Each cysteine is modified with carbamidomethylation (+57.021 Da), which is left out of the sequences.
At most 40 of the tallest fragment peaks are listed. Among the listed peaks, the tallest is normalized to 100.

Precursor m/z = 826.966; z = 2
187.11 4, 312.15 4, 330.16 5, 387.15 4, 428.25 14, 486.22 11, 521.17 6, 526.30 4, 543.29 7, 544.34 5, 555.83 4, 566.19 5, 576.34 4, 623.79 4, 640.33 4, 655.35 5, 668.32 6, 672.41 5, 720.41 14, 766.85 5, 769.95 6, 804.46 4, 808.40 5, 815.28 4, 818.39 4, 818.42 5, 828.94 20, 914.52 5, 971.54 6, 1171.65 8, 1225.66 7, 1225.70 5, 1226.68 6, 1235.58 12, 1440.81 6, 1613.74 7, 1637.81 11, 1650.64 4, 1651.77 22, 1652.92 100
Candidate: NVK(hib)DPVEIQALVNK
Certainty: fairly confident, 90%
PTMs: hydroxyisobutyrylation on K3 | Intensity explained: 46% | Bonds covered: 8 of 13 | Measured neutral mass: 1651.917 Da | Order not fixed by the main ion series: E7-I8, A10-K14
Assignments: 1652.92: precursor; 428.25: b3; 720.41: y12²⁺; 543.29: b4; 769.95: y13²⁺; 914.52: y8; 672.41: y6; 1225.70: y11; 544.34: y5; 555.83: y10²⁺; 640.33: b5

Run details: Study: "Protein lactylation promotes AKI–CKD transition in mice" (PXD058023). The origin of the sample is Mus musculus. Recorded for this sample: material: kidney. Digestion: trypsin. Mass spectrometer: timsTOF Pro. Processing: isotope clusters collapsed and converted to charge 1; other peaks left as measured.